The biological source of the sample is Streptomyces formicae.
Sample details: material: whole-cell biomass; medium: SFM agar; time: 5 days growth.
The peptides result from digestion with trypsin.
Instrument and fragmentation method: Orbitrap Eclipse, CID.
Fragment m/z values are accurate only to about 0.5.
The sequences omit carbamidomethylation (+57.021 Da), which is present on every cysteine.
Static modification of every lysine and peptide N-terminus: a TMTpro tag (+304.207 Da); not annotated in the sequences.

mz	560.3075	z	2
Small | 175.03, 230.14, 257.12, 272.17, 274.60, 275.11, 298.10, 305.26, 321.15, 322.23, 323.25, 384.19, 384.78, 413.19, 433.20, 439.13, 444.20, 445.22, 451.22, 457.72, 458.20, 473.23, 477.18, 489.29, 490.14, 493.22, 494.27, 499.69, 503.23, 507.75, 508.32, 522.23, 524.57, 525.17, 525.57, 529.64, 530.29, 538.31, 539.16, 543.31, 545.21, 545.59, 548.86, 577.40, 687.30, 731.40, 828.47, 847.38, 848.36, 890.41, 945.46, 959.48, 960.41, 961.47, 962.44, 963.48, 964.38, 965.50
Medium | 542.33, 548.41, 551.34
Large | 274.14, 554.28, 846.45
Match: GAGSPGDVR
Probability correct: 0.99
Alternatives: nothing close
PTMs: only the fixed ones
Elemental formula: C40[13C]7H79N13[15N]2O16
Share of listed intensity explained: 44%
Bonds covered: 3 of 8
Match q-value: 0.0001
Protein: histidine kinase (KY5_7160, A0A291QKT2)
Taxon: Streptomyces formicae
Precursor neutral mass: 1118.600 Da
Order not fixed by the main ion series: G1-S4, P5-D7
Assignments: 846.45 (b7), 274.14 (y2), 551.34 (p-18^2+), 577.40 (b4), 847.38 (b7 M+1), 945.46 (b8), 175.03 (y1), 257.12 (y2-17)